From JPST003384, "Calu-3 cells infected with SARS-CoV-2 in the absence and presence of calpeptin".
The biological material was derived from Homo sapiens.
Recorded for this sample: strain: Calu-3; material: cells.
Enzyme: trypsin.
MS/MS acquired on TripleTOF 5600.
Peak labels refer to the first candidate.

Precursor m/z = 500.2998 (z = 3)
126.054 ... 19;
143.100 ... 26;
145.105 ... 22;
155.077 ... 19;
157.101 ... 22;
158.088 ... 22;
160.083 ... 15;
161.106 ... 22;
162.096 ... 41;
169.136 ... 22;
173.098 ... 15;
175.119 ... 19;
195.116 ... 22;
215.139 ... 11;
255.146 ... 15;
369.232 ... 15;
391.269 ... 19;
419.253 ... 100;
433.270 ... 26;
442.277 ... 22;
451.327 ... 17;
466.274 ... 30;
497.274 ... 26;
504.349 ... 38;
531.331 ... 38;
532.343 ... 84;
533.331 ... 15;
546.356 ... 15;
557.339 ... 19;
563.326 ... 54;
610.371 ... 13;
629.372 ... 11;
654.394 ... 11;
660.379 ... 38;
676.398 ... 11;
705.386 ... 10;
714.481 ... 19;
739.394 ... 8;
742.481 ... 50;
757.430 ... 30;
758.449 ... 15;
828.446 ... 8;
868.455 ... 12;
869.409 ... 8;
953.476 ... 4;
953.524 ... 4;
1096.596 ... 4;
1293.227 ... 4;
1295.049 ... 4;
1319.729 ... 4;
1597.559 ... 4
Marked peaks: y1 +R (175.119), y4 +PGI (442.277), y7 +ESV (757.430), y9 +PV (953.524), b1 +[iTRAQ8plex]-Q (433.270), b2 +I (546.356), b4 +PV (742.481), y6-H2O (610.371), a4 (714.481)
Best candidate: [iTRAQ8plex]-QIPVESVPGIR
Conf.: probable, 95%
Modified residues: an iTRAQ 8-plex tag on the N-terminus; Chemical formula: C60[13C]7H115N18[15N]O19; Theoretical neutral mass: 1497.8822 Da; Precursor mass error: -3.1 ppm; Matched intensity: 18%; Cleavages seen: 5 of 10; Measured neutral mass: 1497.878 Da; Order not fixed by the main ion series: P3-V4, E5-V7, P8-I10